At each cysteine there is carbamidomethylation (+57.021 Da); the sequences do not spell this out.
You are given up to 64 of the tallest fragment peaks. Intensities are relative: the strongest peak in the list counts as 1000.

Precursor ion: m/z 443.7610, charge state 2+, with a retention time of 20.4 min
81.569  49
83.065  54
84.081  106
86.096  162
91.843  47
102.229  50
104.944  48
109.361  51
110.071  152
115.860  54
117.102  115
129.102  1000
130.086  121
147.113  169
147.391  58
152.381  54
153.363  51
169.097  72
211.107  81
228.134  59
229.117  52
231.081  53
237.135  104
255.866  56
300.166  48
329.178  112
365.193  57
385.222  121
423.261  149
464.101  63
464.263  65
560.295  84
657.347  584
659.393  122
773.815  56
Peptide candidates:
1. VQHVYIK (prob. 95%)
Modifications: none | Formula: C42H67N11O10 | Theoretical neutral mass: 885.5072 Da | Intensity explained: 52% | Bonds covered: 4 of 6 | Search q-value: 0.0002 | Protein's organism: Prevotella intermedia | Order not shown by the fragments: V1-Q2, Y5-I6
Fragment assignments:
Imm-K-NH3	84.08
Imm-L/I	86.10
Imm-H	110.07
y(1)-H2O	129.10
y(1)-NH3	130.09
y(1)	147.11
b(2)-NH3	211.11
b(2)	228.13
b(3)	365.19
y(3)	423.26
b(4)	464.26
y(5)	659.39

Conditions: Material from Prevotella intermedia ATCC 25611 = DSM 20706 was analysed. Digestion of the proteins employed trypsin. Instrument = Orbitrap Fusion Lumos.